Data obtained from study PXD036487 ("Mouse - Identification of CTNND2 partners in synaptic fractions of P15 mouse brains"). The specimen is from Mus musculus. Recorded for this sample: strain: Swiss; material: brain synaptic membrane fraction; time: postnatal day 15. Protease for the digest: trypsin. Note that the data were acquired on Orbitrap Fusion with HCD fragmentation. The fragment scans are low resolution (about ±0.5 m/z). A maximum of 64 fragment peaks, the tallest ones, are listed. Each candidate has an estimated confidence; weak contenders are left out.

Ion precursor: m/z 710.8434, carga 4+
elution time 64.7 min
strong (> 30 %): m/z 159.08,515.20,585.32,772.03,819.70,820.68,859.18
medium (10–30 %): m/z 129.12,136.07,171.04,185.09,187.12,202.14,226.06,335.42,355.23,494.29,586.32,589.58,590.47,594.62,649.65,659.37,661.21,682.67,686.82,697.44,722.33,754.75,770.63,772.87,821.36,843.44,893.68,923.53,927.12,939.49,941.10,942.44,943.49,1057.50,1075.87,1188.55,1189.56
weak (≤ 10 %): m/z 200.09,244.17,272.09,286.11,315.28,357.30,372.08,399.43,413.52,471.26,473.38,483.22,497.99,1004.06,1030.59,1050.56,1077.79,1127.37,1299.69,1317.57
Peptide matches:
1) SNLDKGLDVLGGEPQEMSTFHPESPR - 99%
Molecular formula: C121H190N34O43S
Calculated mass: 2839.3447 Da
Error: -0.1 ppm
Intensity explained: 42%
Cleavages seen: 12 of 25
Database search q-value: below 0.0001
Protein match: Protocadherin Fat 3 (Fat3, Q8BNA6)
Protein's organism: Mus musculus
Neutral mass: 2839.344 Da
Residues whose order the peaks leave open: S1-N2, D4-D8, G11-E13, P14-Q15, S18-F20, P22-S24, P25-R26
Peaks accounted for:
772.03: y13^2
515.20: y13^3
585.32: y5
942.44: b9
893.68: y16^2
843.44: b8
586.32: y5 13C
722.33: y6
185.09: b2-17
659.37: y11^2
927.12: b18-18^2
943.49: b9 13C
1057.50: y9
941.10: y17-18^2
202.14: b2
1188.55: y10
272.09: y2
1317.57: y11
1299.69: y11-18
471.26: y4-17
315.28: b3